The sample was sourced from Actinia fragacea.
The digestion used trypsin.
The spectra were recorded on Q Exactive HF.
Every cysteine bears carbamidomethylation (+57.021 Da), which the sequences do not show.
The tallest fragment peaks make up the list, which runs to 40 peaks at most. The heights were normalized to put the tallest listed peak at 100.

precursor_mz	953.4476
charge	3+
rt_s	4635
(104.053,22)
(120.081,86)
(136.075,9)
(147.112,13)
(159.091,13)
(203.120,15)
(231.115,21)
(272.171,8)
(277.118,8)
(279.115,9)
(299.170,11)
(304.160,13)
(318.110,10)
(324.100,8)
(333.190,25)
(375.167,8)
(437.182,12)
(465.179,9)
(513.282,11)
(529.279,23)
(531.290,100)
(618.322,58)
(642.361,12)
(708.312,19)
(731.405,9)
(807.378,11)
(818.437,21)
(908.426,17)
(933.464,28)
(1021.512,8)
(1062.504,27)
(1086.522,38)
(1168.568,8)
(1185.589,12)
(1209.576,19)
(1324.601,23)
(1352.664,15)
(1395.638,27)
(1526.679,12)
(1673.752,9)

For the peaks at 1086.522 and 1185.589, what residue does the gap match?
A gap of 99.067 fits valine (V), residue mass 99.068.

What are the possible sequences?
MVINALNSGADVFMADFEDSLSPTWK 0.99

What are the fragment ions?
531.290  y4
120.081  imm. F
618.322  y5
1086.522  b11
933.464  y8
1062.504  y9
1395.638  y12
333.190  y2
529.279  b5
1324.601  y11
104.053  imm. M
231.115  b2
818.437  y7
1209.576  y10
203.120  a2
159.091  imm. W
147.112  y1
1526.679  y13
642.361  b6
1185.589  b12
299.170  INA internal
513.282  y4-H2O
318.110  MAD internal
279.115  FM internal
465.179  FMAD internal
731.405  y6
1673.752  y14
1168.568  b12-NH3
277.118  FE internal